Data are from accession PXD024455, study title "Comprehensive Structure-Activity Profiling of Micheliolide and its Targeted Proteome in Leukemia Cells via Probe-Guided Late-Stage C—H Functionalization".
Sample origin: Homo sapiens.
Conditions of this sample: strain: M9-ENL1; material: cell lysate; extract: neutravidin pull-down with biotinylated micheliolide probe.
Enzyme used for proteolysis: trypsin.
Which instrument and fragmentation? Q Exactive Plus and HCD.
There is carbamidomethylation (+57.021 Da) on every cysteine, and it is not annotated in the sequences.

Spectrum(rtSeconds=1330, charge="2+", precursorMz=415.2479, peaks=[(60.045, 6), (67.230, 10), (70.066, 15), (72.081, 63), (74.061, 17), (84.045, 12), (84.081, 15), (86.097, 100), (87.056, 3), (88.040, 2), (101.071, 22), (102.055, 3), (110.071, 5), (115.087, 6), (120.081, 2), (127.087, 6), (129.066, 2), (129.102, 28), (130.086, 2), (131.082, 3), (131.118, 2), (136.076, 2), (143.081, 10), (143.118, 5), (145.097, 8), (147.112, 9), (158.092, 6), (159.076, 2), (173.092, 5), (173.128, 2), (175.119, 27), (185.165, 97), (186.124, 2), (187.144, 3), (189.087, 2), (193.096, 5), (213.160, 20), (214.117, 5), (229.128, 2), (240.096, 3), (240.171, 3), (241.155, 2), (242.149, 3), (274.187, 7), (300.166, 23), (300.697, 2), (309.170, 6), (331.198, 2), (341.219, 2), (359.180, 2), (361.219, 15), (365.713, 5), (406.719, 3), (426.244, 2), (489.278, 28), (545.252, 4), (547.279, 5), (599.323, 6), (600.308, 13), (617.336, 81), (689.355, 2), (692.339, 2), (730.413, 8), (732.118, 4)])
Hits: {"VIQQSVR": 0.99}
Chemical formula: C35H64N12O11; Intensity explained: 72%; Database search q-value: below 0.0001; Protein match: Rho guanine nucleotide exchange factor 2 (ARHGEF2, Q92974); Protein positions: 565-571; Residues whose order the peaks leave open: none
Fragment matches:
| m/z | ion |
|---|---|
| 60.045 | Imm-S |
| 72.081 | Imm-V |
| 84.045 | Imm-Q-NH3 |
| 86.097 | Imm-L/I |
| 101.071 | Imm-Q |
| 158.092 | y1-NH3 |
| 175.119 | y1 |
| 185.165 | a2 |
| 213.160 | b2 |
| 242.149 | internal IQ |
| 274.187 | y2 |
| 300.166 | y5-H2O²⁺ |
| 309.170 | y5²⁺ |
| 341.219 | b3 |
| 361.219 | y3 |
| 365.713 | y6²⁺ |
| 489.278 | y4 |
| 599.323 | y5-H2O |
| 600.308 | y5-NH3 |
| 617.336 | y5 |
| 730.413 | y6 |